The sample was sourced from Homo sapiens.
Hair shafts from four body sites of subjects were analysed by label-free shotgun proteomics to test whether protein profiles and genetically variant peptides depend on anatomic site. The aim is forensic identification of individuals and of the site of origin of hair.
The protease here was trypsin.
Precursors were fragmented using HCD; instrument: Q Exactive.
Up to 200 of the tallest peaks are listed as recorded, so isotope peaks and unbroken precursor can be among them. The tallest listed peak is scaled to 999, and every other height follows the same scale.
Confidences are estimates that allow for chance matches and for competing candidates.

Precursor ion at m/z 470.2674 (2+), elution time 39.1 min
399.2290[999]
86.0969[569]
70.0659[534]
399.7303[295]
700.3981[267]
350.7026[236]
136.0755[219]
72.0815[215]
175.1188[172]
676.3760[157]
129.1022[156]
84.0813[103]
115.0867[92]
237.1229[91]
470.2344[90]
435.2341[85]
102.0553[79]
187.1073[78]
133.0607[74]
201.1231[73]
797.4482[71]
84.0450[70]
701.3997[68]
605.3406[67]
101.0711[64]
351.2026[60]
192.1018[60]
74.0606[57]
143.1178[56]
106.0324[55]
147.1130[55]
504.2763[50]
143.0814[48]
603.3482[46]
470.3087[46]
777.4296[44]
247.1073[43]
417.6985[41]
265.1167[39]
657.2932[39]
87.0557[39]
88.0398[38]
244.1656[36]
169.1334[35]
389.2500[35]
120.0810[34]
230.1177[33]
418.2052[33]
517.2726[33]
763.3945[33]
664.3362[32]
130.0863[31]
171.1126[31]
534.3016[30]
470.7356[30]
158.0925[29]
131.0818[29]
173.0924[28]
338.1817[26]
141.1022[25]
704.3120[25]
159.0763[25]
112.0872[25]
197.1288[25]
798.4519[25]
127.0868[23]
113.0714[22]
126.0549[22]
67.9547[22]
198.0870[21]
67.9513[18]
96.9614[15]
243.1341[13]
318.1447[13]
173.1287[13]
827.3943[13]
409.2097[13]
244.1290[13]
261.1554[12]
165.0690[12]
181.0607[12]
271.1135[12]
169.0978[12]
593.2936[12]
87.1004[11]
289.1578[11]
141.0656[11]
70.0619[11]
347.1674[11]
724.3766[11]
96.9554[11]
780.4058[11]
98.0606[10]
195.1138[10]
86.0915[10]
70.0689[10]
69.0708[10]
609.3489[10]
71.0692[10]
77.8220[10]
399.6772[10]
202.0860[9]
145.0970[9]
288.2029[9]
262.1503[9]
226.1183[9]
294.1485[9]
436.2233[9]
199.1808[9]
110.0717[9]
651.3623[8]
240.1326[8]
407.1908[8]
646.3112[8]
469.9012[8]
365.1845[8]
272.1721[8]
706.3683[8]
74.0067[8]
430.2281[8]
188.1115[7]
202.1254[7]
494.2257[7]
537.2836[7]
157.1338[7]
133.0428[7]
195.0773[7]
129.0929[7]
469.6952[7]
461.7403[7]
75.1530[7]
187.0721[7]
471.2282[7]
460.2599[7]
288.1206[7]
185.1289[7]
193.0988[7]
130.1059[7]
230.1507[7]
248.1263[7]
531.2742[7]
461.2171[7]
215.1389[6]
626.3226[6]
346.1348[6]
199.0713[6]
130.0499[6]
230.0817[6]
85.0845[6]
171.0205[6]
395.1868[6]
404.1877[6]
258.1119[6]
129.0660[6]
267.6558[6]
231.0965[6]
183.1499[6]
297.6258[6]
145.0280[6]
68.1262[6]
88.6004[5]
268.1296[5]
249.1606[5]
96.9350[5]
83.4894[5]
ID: AAPPVDLTR 99%
Calculated mass: 938.5185 Da; Precursor mass error: +1.8 ppm; Protein's organism: Homo sapiens; Peptide ends: one end was not made by the enzyme; Order not fixed by the main ion series: L7-T8
Identified fragments: y1 = 175.1188, y3 = 389.2500, y4 = 504.2763, y5 = 603.3482, y6 = 700.3981, y6 2+ = 350.7026, y7 = 797.4482, y7 2+ = 399.2290, b2 = 143.0814, b3 = 240.1326, y1-NH3 = 158.0925, y4-NH3 2+ = 244.1290, a2 = 115.0867, int AP-CO = 141.1022, int AP = 169.0978, int PV-CO = 169.1334, int PP = 195.1138, int PV = 197.1288, int LT = 215.1389, int PPVD = 409.2097, Imm-P = 70.0659, Imm-V = 72.0815, Imm-T = 74.0606, Imm-L/I = 86.0969, Imm-D = 88.0398, Imm-R-NH3 = 112.0872, Imm-P iso1 = 71.0692, Imm-L/I iso1 = 87.1004, y6 2+ iso1 = 351.2026, y7 2+ iso1 = 399.7303, y6 iso1 = 701.3997, y7 iso1 = 798.4519